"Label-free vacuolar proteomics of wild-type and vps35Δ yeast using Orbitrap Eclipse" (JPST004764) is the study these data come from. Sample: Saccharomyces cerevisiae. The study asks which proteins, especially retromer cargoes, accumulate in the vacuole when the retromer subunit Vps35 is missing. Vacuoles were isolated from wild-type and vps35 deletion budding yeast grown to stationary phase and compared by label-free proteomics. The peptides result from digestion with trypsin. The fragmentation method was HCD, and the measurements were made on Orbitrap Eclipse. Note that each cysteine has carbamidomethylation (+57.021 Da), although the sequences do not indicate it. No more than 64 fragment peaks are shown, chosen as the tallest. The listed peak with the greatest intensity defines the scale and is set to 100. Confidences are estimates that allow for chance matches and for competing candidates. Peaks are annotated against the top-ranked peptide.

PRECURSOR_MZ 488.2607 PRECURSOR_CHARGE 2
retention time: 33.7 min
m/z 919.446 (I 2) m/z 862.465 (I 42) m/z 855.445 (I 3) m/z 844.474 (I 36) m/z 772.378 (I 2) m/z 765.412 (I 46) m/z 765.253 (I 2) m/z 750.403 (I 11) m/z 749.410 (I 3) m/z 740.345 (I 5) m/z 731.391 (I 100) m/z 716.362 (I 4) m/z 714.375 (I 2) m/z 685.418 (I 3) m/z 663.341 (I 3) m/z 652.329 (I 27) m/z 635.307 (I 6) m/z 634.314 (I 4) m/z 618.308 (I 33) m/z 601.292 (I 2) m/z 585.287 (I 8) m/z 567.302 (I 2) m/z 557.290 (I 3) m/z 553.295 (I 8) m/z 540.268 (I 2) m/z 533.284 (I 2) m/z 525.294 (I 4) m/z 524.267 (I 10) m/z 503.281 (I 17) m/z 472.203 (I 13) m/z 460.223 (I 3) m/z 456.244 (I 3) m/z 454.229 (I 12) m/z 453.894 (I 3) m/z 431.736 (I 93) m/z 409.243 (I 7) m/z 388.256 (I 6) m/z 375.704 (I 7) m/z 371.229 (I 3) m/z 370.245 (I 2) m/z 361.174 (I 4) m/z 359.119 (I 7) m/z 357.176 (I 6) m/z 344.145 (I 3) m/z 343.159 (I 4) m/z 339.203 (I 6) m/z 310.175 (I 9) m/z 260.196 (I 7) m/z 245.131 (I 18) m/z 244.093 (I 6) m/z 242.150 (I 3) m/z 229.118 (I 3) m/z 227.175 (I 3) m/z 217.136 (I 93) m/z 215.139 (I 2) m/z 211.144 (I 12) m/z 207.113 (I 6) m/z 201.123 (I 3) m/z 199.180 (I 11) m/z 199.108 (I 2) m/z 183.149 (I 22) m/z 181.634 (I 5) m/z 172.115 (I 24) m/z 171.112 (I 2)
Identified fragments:
a2 217.14
b2 245.13
y2 260.20
int. LDD 344.15
int. DQL 357.18
int. DDQ 359.12
y3-H2O 370.25
y3-NH3 371.23
y3 388.26
int. LDDQ 472.20
y4 503.28
y5 618.31
y6 731.39
y7 844.47
Suggested sequence: MLLDDQLK, probability 99%
PTMs: none | Chemical formula: C42H74N10O14S | Cleavages seen: 6 of 7 | Protein match: ER membrane protein complex subunit 3 (EMC3, P36039) | Observed mass: 974.507 Da